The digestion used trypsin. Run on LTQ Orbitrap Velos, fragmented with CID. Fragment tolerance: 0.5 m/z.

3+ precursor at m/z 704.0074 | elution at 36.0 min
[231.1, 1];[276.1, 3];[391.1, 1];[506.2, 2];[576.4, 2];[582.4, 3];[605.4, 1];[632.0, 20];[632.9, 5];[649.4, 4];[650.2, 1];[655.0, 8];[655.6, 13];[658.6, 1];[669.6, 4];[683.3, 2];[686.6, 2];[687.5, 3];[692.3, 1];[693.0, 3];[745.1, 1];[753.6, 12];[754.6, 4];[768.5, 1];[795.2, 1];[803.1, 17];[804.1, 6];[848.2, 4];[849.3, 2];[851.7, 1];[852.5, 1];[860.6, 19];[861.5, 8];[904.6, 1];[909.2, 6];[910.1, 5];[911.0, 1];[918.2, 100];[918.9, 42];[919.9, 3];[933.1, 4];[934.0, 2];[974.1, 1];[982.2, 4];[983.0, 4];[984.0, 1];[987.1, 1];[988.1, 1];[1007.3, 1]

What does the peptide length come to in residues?
Length: 19 residues.

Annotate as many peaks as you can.
mz,ion
582.4,y11++
632.0,y12++ +V
753.6,y14++ +NE
803.1,y15++ +V
860.6,y16++ +D
918.2,y17++ +D
276.1,b2 +FK
933.1,b17++
655.6,b18+++ +V

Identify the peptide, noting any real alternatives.
FKDDVNEVRNGMECGIGVK
Confidence: 0.99

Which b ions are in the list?
b2, b17 and b18.

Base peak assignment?
The identity of the m/z 918.2 peak is y17++: the last 17 residues (DDVNEVRNGMECGIGVK), charge 2+.

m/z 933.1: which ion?
The signal at m/z 933.1 corresponds to b17++, namely the first 17 residues (FKDDVNEVRNGMECGIG), charge 2+.